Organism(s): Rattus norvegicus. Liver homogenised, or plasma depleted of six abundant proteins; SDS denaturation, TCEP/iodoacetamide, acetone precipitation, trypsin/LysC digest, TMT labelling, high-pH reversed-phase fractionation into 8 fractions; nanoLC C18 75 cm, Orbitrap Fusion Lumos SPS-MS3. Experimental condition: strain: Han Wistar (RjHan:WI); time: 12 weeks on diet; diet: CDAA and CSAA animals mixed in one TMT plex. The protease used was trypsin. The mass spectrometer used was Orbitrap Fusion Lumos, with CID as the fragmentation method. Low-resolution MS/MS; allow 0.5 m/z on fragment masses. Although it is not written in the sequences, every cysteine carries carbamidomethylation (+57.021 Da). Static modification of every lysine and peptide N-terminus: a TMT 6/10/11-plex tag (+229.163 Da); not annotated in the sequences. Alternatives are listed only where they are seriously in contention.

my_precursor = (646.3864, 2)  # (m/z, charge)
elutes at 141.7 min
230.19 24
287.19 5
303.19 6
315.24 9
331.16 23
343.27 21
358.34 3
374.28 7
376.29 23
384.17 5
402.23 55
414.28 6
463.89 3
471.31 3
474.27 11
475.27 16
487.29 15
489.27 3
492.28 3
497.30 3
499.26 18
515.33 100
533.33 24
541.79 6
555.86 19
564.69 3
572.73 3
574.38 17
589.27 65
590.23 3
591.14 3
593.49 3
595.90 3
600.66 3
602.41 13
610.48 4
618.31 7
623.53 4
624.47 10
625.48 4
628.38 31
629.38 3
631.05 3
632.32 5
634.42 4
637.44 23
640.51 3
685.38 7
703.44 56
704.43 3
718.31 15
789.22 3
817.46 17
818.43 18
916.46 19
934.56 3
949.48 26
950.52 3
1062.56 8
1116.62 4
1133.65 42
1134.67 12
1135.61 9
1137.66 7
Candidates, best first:
1) LMDEVVK: 99%
Modifications: only the fixed ones
Chemical formula: C52[13C]8H104N10[15N]2O16S
Monoisotopic mass: 1290.7623 Da
Precursor mass error: -3.1 ppm
Backbone bonds with an ion: 6 of 6
Measured neutral mass: 1290.758 Da
Termini: one end was not made by the enzyme
Fragment ions:
m/z 315.24: a1
m/z 343.27: b1
m/z 376.29: y1
m/z 474.27: b2
m/z 475.27: y2
m/z 574.38: y3
m/z 589.27: b3
m/z 590.23: b3+i
m/z 637.44: precursor-H2O^2
m/z 685.38: y4-H2O
m/z 703.44: y4
m/z 704.43: y4+i
m/z 718.31: b4
m/z 817.46: b5
m/z 818.43: y5
m/z 916.46: b6
m/z 949.48: y6
m/z 950.52: y6+i